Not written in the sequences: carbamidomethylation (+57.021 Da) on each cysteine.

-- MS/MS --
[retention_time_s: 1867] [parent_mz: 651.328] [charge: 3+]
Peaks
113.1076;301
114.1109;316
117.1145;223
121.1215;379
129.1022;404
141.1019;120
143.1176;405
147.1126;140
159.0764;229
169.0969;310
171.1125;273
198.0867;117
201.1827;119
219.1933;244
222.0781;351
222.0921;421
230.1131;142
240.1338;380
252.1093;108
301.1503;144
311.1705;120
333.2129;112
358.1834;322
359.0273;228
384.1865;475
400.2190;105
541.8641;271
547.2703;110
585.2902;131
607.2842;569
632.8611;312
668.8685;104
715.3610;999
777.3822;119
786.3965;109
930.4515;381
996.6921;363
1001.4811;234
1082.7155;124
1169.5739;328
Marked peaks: [(147.1126, "y1"), (547.2703, "y5"), (715.3610, "y7"), (358.1834, "y7++"), (786.3965, "y8"), (930.4515, "y10"), (1001.4811, "y11"), (1169.5739, "y13"), (585.2902, "y13++"), (171.1125, "b2"), (400.2190, "b5"), (129.1022, "y1-H2O"), (240.1338, "b3-H2O"), (311.1705, "b4-H2O"), (143.1176, "a2"), (230.1131, "int. SAA"), (384.1865, "int. PGSAA")]
ID: AVSAAPGSAAPAAGSAPAAAEEK
Confidence in the match: fairly high, 90%
Next best: none
Mods: none
Elemental formula: C82H134N24O31
Theoretical neutral mass: 1950.9647 Da
Explained intensity: 48%
Backbone bonds with an ion: 9 of 22
Organism: Homo sapiens
Precursor neutral mass: 1950.962 Da

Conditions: Species sampled: Homo sapiens. Sample conditions: material: kidney tissue; method: LC-MS/MS, Q Exactive HF. Fragmentation by HCD.